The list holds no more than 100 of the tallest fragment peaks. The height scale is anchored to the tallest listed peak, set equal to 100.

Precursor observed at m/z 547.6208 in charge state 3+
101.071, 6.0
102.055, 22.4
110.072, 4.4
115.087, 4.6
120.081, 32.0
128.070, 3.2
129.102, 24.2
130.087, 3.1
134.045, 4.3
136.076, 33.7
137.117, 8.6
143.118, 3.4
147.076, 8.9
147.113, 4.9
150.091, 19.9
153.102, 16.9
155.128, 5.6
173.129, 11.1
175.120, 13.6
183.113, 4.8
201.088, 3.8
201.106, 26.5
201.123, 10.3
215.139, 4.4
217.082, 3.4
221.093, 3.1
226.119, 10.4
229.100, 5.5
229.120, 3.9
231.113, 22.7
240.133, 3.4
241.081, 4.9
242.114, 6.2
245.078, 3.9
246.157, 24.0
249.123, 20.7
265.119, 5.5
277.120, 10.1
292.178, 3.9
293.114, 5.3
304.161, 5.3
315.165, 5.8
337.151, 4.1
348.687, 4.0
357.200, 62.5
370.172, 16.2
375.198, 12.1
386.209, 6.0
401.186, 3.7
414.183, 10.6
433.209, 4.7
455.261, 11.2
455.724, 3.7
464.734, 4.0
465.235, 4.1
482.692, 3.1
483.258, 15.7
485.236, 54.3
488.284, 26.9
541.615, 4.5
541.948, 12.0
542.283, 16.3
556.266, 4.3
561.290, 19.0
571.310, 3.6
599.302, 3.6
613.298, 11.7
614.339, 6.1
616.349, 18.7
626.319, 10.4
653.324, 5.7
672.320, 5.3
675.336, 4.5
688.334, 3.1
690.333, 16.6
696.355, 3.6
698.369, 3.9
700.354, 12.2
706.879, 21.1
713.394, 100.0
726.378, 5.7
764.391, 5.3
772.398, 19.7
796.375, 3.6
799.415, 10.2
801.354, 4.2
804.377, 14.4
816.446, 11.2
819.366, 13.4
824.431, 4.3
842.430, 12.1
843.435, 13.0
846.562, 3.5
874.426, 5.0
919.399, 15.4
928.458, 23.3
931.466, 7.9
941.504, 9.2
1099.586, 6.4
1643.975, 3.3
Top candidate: PMGQKGTVEPQLEAR, 0.99
PTMs: none; Molecular formula: C69H117N21O23S; Calculated mass: 1639.8352 Da; Intensity explained: 49%; Cleavages seen: 13 of 14; Organism: Homo sapiens; Neutral mass: 1639.841 Da
Peak annotations: {"imm(Q)": 101.07, "imm(E)": 102.06, "int TV-CO": 173.13, "y(1)": 175.12, "int TV-H2O": 183.11, "int EA": 201.09, "a(2)": 201.11, "int TV": 201.12, "int PQ": 226.12, "b(2)": 229.10, "int VE": 229.12, "y(2)": 246.16, "y(6)-NH3++": 348.69, "y(6)++": 357.20, "y(3)": 375.20, "b(4)": 414.18, "b(9)-H2O++": 455.72, "b(9)++": 464.73, "b(9)++ 13C": 465.24, "y(4)": 488.28, "parent-H2O+++": 541.62, "parent-NH3+++": 541.95, "b(5)": 542.28, "b(6)": 599.30, "y(11)++": 614.34, "y(5)": 616.35, "y(6)-NH3": 696.36, "y(13)-NH3++": 698.37, "b(7)": 700.35, "y(13)++": 706.88, "y(6)": 713.39, "y(14)++": 772.40, "b(8)": 799.42, "y(7)-H2O": 824.43, "y(7)": 842.43, "y(7) 13C": 843.44, "b(9)": 928.46, "y(8)": 941.50, "y(10)": 1099.59}

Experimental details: The sample was prepared from Homo sapiens. Recorded for this sample: material: FFPE prostate tissue; extract: whole cell protein extract; method: super-SILAC spike-in, SAX fractionation, Q Exactive. Fragmented by HCD.